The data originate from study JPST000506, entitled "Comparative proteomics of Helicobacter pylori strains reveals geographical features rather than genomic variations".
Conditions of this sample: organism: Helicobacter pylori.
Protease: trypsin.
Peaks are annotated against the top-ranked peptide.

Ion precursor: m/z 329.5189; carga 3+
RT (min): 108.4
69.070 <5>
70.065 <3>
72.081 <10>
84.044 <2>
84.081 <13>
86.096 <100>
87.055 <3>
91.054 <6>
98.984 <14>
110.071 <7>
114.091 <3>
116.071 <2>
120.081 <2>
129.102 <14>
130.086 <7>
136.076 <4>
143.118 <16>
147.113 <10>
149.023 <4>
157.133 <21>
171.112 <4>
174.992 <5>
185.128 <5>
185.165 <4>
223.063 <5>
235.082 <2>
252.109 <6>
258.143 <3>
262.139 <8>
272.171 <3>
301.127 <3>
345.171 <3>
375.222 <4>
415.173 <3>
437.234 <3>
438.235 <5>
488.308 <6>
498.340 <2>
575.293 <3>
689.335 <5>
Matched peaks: [(147.113, "y1 +K"), (438.235, "y3 +YQ"), (575.293, "y4 +H"), (689.335, "y5 +N"), (345.171, "y5^2"), (437.234, "y7^2 +AL"), (185.128, "b2 +IA"), (129.102, "y1-18"), (130.086, "y1-17"), (258.143, "y2-17"), (157.133, "a2"), (252.109, "internal NH"), (301.127, "internal HY"), (415.173, "internal NHY"), (84.044, "Imm-Q-17"), (84.081, "Imm-K-17"), (86.096, "Imm-L/I"), (87.055, "Imm-N"), (110.071, "Imm-H"), (136.076, "Imm-Y")]
Matches: {"IALNHYQK": "high"}
Precursor mass error: +0.4 ppm | Share of listed intensity explained: 67% | Bond coverage: 6 of 7 | Neutral mass: 985.535 Da